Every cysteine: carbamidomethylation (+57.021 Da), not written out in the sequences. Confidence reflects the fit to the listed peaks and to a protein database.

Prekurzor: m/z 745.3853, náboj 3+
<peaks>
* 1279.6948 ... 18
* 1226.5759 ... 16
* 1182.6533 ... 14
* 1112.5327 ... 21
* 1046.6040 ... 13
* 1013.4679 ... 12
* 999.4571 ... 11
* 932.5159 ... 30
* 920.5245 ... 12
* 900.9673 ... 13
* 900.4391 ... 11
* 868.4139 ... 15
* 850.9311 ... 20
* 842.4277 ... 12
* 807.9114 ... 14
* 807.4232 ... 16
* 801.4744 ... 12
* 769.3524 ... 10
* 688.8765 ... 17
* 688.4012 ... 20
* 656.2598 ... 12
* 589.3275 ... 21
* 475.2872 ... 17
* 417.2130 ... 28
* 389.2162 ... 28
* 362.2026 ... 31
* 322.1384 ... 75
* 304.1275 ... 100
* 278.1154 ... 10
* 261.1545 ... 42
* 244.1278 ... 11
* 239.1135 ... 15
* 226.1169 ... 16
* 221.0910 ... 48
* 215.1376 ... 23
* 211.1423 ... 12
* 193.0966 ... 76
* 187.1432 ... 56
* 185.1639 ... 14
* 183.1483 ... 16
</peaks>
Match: GYTIVSGGTDTHLMLVNLTNK (confidence 99%)
Elemental formula: C97H160N26O32S
Neutral mass: 2233.134 Da
Residues the ladder does not order: G1-Y2, I4-V5, G7-T11, H12-L13, N20-K21
Labelled peaks: 187.14 = int TI-CO, 193.10 = a2, 215.14 = int TI, 221.09 = b2, 239.11 = int TH, 244.13 = y2-NH3, 261.15 = y2, 304.13 = b3-H2O, 322.14 = b3, 362.20 = y3, 417.21 = b4-H2O, 475.29 = y4, 589.33 = y5, 688.40 = y6, 801.47 = y7, 807.42 = y15²⁺, 842.43 = y16-NH3²⁺, 850.93 = y16²⁺, 932.52 = y8, 1182.65 = y10

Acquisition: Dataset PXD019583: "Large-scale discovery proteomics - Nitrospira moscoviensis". The biological source of the sample is Nitrospira moscoviensis. Sample details: run type: fraction series; strain: M-1; genome: NZ_CP011801.1; material: cells; medium: NOB mineral salts medium with nitrite; setting: membrane bioreactor, steady state; extract: soluble protein fraction, high pH reversed-phase fractionated; fraction: high pH fraction 7. Proteins were subjected to digestion with trypsin. Acquisition was done on Q Exactive.